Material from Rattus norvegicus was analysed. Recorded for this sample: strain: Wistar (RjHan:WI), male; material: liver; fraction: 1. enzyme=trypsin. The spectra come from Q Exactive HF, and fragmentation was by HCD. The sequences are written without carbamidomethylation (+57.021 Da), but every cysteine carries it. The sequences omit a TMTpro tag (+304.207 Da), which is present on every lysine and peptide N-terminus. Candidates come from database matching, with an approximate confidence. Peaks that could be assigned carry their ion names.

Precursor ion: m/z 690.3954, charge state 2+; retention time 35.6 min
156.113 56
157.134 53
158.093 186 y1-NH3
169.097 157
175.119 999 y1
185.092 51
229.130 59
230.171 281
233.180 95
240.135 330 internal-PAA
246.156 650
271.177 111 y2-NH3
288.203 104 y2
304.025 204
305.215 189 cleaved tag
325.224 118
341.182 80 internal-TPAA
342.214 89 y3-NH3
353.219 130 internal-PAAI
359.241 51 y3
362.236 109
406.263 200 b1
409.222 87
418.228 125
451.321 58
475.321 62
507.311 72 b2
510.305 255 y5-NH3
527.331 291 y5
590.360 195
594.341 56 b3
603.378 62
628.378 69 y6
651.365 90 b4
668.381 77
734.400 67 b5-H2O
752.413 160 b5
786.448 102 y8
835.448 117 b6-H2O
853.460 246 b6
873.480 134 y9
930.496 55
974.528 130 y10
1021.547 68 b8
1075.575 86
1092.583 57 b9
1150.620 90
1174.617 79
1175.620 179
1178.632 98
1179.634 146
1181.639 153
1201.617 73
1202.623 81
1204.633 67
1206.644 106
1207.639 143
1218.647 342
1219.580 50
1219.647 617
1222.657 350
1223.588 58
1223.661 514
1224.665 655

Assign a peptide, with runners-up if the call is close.
1. TTSGTTPAAIR - 99%

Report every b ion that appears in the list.
b1, b2, b3, b4, b5, b6, b8 and b9.

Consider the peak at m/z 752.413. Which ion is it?
m/z 752.413: b5, the first 5 residues (TTSGT), charge 1+.